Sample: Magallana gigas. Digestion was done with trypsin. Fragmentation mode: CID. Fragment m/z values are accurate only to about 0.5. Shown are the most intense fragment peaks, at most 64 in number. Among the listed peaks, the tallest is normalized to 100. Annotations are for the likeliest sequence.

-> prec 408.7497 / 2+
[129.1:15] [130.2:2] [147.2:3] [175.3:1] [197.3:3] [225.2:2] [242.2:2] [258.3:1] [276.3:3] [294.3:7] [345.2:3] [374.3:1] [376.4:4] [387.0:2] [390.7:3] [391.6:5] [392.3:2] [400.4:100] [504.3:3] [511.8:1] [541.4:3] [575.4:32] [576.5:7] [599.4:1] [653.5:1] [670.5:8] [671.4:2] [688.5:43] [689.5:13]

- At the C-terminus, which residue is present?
  K = lysine.

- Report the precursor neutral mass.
  Taking the proton mass 1.00728 off the m/z and then multiplying by 2 gives 815.485 Da.

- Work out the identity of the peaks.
  147.2 [y1 +K], 504.3 [y5], 575.4 [y6 +A], 688.5 [y7 +L], 242.2 [b2 +KL], 599.4 [b6], 129.1 [y1-H2O], 225.2 [b2-NH3], 576.5 [y6 M+1], 689.5 [y7 M+1]

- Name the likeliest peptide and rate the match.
  KLASQAAK 99%

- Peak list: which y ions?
  y1, y5, y6 and y7.

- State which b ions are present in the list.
  b2 and b6.

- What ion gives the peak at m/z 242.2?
  The peak at m/z 242.2 belongs to b2, i.e. the first 2 residues (KL), charge 1+.